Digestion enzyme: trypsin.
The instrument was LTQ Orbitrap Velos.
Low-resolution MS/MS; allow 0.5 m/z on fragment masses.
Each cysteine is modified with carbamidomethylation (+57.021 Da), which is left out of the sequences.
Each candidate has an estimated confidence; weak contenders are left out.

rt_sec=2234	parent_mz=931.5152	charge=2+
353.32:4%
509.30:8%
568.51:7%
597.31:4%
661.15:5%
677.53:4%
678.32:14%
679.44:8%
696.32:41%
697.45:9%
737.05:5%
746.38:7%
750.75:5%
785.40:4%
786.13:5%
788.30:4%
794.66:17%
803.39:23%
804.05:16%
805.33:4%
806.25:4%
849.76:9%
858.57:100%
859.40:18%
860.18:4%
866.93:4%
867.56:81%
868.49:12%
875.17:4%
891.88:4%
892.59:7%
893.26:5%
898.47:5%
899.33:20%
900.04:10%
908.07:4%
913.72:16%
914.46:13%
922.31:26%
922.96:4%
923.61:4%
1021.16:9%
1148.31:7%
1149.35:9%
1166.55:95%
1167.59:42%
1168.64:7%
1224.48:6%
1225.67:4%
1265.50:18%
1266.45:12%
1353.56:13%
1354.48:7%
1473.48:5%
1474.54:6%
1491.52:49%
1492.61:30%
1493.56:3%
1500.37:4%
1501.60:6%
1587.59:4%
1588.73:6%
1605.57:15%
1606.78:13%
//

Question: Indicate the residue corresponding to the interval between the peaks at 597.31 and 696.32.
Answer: The match is valine (V): gap 99.01, residue mass 99.07.

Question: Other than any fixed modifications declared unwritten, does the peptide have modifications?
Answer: None.

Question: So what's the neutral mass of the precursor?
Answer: That works out to 1861.016 Da: (m/z − 1.00728) × 2.

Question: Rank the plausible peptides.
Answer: KKNPEVPVNFAEFSKK
Conf.: near certain, 99%

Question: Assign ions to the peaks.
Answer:
y4 509.30
y10 1166.55
y11 1265.50
y13 1491.52
y13²⁺ 746.38
y14 1605.57
y14²⁺ 803.39
y15²⁺ 867.56
b5 597.31
b6 696.32
b8 892.59
b11 1224.48
b12 1353.56
y10-NH3 1149.35
y13-H2O 1473.48
y13-NH3 1474.54
y14-NH3 1588.73
b6-H2O 678.32
b15²⁺ or y15-H2O²⁺ 858.57
precursor-H2O²⁺ 922.31
b6-H2O iso1 679.44
b6 iso1 697.45
y10 iso1 1167.59
b11 iso1 1225.67
y11 iso1 1266.45
b12 iso1 1354.48
y13 iso1 1492.61

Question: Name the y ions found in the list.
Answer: y4, y10, y11, y13, y14 and y15.